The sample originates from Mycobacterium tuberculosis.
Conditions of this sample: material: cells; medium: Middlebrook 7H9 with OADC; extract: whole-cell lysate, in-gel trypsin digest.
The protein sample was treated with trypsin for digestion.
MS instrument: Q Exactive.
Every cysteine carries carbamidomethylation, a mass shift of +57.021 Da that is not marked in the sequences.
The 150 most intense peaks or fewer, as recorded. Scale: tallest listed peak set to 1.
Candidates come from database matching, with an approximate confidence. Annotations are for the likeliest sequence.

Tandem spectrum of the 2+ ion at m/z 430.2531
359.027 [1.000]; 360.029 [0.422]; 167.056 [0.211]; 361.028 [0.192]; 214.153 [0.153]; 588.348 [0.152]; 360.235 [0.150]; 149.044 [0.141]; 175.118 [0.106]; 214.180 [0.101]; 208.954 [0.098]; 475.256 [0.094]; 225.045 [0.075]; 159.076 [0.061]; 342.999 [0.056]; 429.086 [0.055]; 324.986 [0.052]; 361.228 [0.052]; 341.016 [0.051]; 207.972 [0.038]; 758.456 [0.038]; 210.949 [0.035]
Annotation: 159.08 is b2, 175.12 is y1, 360.24 is y3, 475.26 is y4, 588.35 is y5, 758.46 is y7
Top candidate: TGLLDGKR, probability 99%
Modifications: none | Chemical formula: C36H66N12O12 | Theoretical neutral mass: 858.4923 Da | Mass error: -0.8 ppm | Explained intensity: 18% | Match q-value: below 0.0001 | Protein match: Enoyl-[acyl-carrier-protein] reductase [NADH] (inhA, P9WGR1) | Organism: Mycobacterium tuberculosis | Order not shown by the fragments: G6-K7